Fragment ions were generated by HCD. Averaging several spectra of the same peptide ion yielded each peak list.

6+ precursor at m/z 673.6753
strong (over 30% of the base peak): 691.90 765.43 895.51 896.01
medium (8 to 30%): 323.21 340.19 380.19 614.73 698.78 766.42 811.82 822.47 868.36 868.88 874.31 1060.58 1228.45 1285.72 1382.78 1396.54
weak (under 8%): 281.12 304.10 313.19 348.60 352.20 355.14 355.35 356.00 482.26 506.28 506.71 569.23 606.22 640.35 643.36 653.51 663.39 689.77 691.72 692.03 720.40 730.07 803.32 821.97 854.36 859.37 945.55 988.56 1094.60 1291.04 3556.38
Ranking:
#1 SCDKTHTCPPC[+57.0215]PAPELLGGPSVFLFPPKPKDTLMISR (0.90)
Modifications: carbamidomethylation on C11
Calculated mass: 4036.0083 Da
Intensity explained: 56%
Backbone bonds with an ion: 11 of 36
Order not shown by the fragments: S1-G19, S21-V22, P27-K28, K30-D31, T32-L33, M34-R37
Peak annotations: 506.28 -> y4, 720.40 -> y6, 482.26 -> y8++, 1060.58 -> y9, 1285.72 -> y11, 643.36 -> y11++, 1382.78 -> y12, 691.90 -> y12++, 765.43 -> y13++, 821.97 -> y14++, 895.51 -> y15++, 988.56 -> y17++, 691.72 -> y18+++, 352.20 -> y6-NH3++, 323.21 -> int. PPK, 340.19 -> int. PEL, 355.14 -> int. PPC[+57.0215], 663.39 -> int. PPKPKD, 896.01 -> y15++ isotope